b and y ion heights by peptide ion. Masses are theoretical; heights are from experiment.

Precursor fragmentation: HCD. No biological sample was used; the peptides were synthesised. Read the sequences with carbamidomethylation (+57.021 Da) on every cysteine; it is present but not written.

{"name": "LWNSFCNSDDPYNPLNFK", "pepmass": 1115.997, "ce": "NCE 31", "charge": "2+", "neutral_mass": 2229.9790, "mass_to_charge": [147.1128,294.1812,300.1707,408.2242,414.2136,501.2456,521.3082,618.3610,648.3140,732.4039,895.4672,992.5200,1107.5470,1222.5739,1309.6060,1423.6488,1583.6794], "rel": [0.090,0.190,0.420,0.270,0.130,0.080,0.090,1.000,0.050,0.260,0.040,0.550,0.190,0.100,0.110,0.110,0.110], "annotation": ["y1","y2","b2","y3","b3","b4","y4","y5","b5","y6","y7","y8","y9","y10","y11","y12","y13"]}

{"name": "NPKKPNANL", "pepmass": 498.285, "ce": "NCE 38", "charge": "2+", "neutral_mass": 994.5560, "mass_to_charge": [132.1019,212.1030,246.1448,340.1979,375.7165,441.2638,468.2929,528.2776,565.3456,656.3726,679.3886,750.4257,784.4676,864.4686,881.5203], "rel": [0.286,0.377,0.325,0.260,0.740,1.000,0.234,0.649,0.130,0.649,0.104,0.493,0.442,0.195,0.455], "annotation": ["y1","b2","y2","b3","b7++","y8++","b4","y5","b5","y6","b6","b7","y7","b8","y8"]}

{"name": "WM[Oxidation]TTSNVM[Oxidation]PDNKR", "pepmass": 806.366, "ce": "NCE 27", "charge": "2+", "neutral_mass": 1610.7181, "mass_to_charge": [175.1190,334.1220,417.2568,435.1697,629.3365,639.8090,713.3267,776.3719,836.3607,875.4404,983.3961,989.4833,1076.5153,1177.5630,1195.4758,1278.6107], "rel": [0.250,0.625,0.375,0.125,1.000,0.188,0.312,0.625,0.125,0.188,0.125,0.125,0.250,0.312,0.062,0.812], "annotation": ["y1","b2","y3","b3","y5","y11++","y12++","y6","b7","y7","b8","y8","y9","y10","b10","y11"]}

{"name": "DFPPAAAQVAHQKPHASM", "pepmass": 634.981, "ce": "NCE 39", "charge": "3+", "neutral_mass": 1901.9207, "mass_to_charge": [150.0583,237.0903,263.1026,445.1864,468.2294,503.7480,542.2391,553.2822,617.3042,652.8300,670.3341,688.3486,723.8672,772.3936,798.3927,820.9199,935.4516,1006.4887,1105.5571,1233.6157], "rel": [0.320,0.180,0.340,0.370,0.200,0.100,1.000,0.060,0.100,0.140,0.350,0.420,0.280,0.740,0.210,0.230,0.350,0.330,0.170,0.050], "annotation": ["y1","y2","b2","y4","y8++","y9++","y5","y10++","b12++","y12++","y6","y13++","y14++","y15++","y7","y16++","y8","y9","y10","y11"]}

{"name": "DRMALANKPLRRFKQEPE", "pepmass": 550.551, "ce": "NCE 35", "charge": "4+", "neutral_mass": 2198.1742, "mass_to_charge": [148.0604,245.1132,272.1353,403.1758,474.2129,514.6231,538.3021,545.2936,566.6630,575.9968,587.2970,599.6758,609.3492,633.8586,643.3560,650.3621,652.3634,658.3341,684.7143,695.3897,714.4095,771.4310,772.3770,806.9495,863.4916,900.4720], "rel": [0.170,0.570,0.060,0.050,0.370,0.020,0.030,0.010,0.080,0.010,0.320,0.020,0.130,0.020,0.680,0.340,1.000,0.180,0.040,0.030,0.060,0.140,0.110,0.110,0.030,0.020], "annotation": ["y1","y2","b2","b3","b4","y12+++","y13+++","y8++","b14+++","y14+++","b5","y15+++","b15+++","b11++","y16+++","y10++","b16+++","b6","b17+++","y17+++","y11++","y12++","b7","y13++","y14++","b8"]}

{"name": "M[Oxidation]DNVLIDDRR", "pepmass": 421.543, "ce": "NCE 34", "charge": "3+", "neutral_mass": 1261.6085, "mass_to_charge": [166.1137,175.1190,223.6271,263.0696,281.1406,331.2201,337.6826,377.1125,394.2247,443.7589,446.2470,476.1810,500.7803,558.2938,561.2739,674.3580,787.4421], "rel": [0.430,0.280,1.000,0.070,0.150,0.220,0.370,0.040,0.570,0.250,0.060,0.020,0.210,0.160,0.060,0.030,0.010], "annotation": ["y2++","y1","y3++","b2","y4++","y2","y5++","b3","y6++","y7++","y3","b4","y8++","y9++","y4","y5","y6"]}

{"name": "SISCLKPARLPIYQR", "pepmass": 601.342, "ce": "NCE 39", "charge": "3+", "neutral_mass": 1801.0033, "mass_to_charge": [175.1190,201.1234,288.1554,303.1775,466.2408,473.2851,508.8036,557.3300,579.3250,621.3775,676.3777,677.9195,757.9349,789.4617,801.4509,1113.6527], "rel": [0.590,0.360,0.040,0.110,0.080,0.020,0.020,0.740,0.030,0.450,0.260,0.300,0.260,0.110,1.000,0.020], "annotation": ["y1","b2","b3","y2","y3","y7++","y8++","y9++","y4","y10++","y5","y11++","y12++","y6","y13++","y9"]}

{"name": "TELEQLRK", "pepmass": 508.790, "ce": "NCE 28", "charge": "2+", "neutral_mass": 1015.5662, "mass_to_charge": [147.1128,231.0975,272.6819,303.2139,337.2032,344.1816,393.7452,416.2980,435.7376,458.2665,473.2242,544.3566,601.2828,673.3992,786.4832,870.4680,915.5258], "rel": [0.150,0.750,0.010,0.070,0.030,0.100,0.480,0.090,0.020,0.180,0.050,0.290,0.020,0.560,1.000,0.070,0.070], "annotation": ["y1","b2","y4++","y2","y5++","b3","y6++","y3","b7++","y7++","b4","y4","b5","y5","y6","b7","y7"]}

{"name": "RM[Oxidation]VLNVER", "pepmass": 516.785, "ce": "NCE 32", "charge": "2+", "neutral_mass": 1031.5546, "mass_to_charge": [175.1190,516.2963,630.3569,729.4254,858.4502,876.4608], "rel": [1.000,0.105,0.211,0.211,0.158,0.105], "annotation": ["y1","b4","y5","y6","b7","y7"]}

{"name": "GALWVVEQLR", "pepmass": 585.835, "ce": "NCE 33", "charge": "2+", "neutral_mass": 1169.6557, "mass_to_charge": [129.0659,175.1190,242.1499,288.2030,416.2616,428.2292,465.2638,527.2977,545.3042,626.3661,644.3726,743.4410,929.5203,1042.6044], "rel": [0.030,0.150,0.300,0.050,0.120,0.200,0.020,0.090,0.300,0.020,0.910,1.000,0.410,0.020], "annotation": ["b2","y1","b3","y2","y3","b4","y7++","b5","y4","b6","y5","y6","y7","y8"]}